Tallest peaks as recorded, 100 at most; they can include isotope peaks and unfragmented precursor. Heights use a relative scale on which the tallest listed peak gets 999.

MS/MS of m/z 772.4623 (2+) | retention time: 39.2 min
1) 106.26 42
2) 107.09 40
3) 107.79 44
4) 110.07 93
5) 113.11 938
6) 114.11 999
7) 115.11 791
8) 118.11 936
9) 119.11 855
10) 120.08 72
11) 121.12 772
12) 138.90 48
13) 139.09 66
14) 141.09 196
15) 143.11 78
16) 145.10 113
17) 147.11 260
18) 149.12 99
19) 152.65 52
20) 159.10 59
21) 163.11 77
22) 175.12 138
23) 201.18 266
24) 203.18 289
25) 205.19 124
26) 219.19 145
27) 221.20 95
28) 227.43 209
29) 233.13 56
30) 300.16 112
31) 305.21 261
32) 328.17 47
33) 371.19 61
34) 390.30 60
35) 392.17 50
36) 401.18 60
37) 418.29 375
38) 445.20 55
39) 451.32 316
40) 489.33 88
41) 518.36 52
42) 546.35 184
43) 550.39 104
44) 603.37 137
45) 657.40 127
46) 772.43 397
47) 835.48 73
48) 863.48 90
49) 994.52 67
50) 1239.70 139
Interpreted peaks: 451.32 -> y1 +K[iTRAQ8plex] | 550.39 -> y2 +V | 418.29 -> b1 +[iTRAQ8plex]-L | 546.35 -> b2 +Q | 603.37 -> b3 +G | 863.48 -> b5 +PY | 994.52 -> b6 +M | 390.30 -> a1 | 518.36 -> a2 | 305.21 -> whole tag | 113.11 -> reporter ion | 114.11 -> reporter ion | 115.11 -> reporter ion | 118.11 -> reporter ion | 119.11 -> reporter ion | 121.12 -> reporter ion
Suggested sequence: [iTRAQ8plex]-LQGPYMVK[iTRAQ8plex]
Estimated confidence: confident
Elemental formula: C57[13C]14H118N16[15N]2O17S; Calculated monoisotopic mass: 1542.9053 Da; Bond coverage: 6 of 7; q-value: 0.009; Stretches of unproven order: P4-Y5

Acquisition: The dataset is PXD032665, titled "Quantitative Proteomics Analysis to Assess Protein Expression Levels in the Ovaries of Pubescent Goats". The origin of the sample is Capra hircus. Conditions of this sample: strain: Anhui white goat; material: ovary; itraq mix: prepubertal and pubertal ovaries. The enzyme used for digestion was trypsin. Mass spectrometer used: Q Exactive HF.